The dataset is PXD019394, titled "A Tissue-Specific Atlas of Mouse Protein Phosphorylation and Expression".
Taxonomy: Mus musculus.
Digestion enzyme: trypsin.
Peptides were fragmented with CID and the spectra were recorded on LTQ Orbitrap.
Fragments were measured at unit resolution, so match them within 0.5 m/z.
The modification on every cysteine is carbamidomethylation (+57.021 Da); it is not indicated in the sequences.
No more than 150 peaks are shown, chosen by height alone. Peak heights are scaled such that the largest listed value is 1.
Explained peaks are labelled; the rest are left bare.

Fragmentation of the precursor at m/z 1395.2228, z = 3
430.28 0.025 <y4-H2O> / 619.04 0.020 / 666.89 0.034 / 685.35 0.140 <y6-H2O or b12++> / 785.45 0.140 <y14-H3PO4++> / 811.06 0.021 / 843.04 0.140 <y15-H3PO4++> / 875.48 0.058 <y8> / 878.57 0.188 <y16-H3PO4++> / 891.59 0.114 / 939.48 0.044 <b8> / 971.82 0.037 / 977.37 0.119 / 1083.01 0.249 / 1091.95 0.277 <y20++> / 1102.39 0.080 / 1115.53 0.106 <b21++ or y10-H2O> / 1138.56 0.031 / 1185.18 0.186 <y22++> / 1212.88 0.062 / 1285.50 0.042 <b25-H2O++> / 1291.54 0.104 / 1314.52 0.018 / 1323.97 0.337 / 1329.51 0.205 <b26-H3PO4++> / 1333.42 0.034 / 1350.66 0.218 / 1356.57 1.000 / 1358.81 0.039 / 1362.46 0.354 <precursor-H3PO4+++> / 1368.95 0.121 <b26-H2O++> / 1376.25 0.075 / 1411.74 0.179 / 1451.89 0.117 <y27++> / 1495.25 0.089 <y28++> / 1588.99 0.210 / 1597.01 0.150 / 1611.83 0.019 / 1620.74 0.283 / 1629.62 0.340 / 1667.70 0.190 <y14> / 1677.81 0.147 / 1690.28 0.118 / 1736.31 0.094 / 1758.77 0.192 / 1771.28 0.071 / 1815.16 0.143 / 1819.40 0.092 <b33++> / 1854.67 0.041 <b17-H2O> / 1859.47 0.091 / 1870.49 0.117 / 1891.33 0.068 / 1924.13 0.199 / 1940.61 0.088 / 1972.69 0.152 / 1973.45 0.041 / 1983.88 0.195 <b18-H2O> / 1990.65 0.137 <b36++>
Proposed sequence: FTGYQTIQQQSSSETEGEGGNTADAS[+79.9663]S[+79.9663]EEEGDRVEDGK
Confidence in the match: uncertain, 55%
Competing matches: FTGYQTIQQQSSSETEGEGGNT[+79.9663]ADASS[+79.9663]EEEGDRVEDGK (outside chance, 10%); FTGYQTIQQQSSSETEGEGGNT[+79.9663]ADAS[+79.9663]SEEEGDRVEDGK (outside chance, 10%); another sequence or form (outside chance, 25%)
The fragments leave the site open.
Neutral mass: 4182.647 Da